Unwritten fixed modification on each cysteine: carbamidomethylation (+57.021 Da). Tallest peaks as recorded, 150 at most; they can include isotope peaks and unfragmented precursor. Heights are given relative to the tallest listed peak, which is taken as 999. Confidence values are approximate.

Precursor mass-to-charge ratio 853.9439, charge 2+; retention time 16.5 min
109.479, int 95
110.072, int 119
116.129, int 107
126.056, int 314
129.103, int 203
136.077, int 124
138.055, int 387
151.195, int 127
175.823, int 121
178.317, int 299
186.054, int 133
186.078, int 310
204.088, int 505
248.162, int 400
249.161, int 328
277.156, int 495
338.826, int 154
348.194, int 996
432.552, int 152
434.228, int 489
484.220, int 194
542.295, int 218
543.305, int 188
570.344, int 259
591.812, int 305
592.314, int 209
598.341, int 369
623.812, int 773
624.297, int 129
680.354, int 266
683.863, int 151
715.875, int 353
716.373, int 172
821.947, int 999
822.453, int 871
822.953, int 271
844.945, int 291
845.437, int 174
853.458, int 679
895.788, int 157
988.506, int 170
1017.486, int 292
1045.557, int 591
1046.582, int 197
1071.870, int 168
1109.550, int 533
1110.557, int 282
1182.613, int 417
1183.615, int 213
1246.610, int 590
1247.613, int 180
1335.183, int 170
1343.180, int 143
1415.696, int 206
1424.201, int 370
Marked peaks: y2 at 248.162 | y4 at 434.228 | y10 at 1109.550 | y11 at 1246.610 | y11²⁺ at 623.812 | y12²⁺ at 680.354 | y13²⁺ at 715.875 | b2 at 277.156 | b3 at 348.194 | b5 at 598.341 | y1-H2O at 129.103 | y10-CH4SO at 1045.557 | y11-CH4SO at 1182.613 | y11-CH4SO²⁺ at 591.812 | a2 at 249.161 | a5 at 570.344 | precursor-CH4SO²⁺ at 821.947 | precursor-H2O²⁺ at 844.945 | Imm-H at 110.072 | Imm-Y at 136.077 | y11-CH4SO²⁺+i at 592.314 | y13²⁺+i at 716.373 | precursor-CH4SO²⁺+i at 822.453 | precursor-CH4SO²⁺+2i at 822.953 | y10+i at 1110.557 | y11-CH4SO+i at 1183.615 | y11+i at 1247.613
Putative peptide: YLAIHGM(ox)ETLKGETK
Probability correct: 0.90
Modified residues: oxidation on M7 | Share of listed intensity explained: 64% | Backbone bonds with an ion: 6 of 14 | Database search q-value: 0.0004 | From protein: Zinc finger protein 346 (ZNF346, Q9UL40) | Position in protein: 104-118 | Precursor neutral mass: 1705.873 Da

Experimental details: The sample was taken from Homo sapiens. Experimental condition: strain: HepG2; material: cell lysate; extract: biotinylated RNA probe streptavidin pull-down; fraction: gel band 05. Digest: trypsin. Source instrument: Orbitrap Fusion Lumos.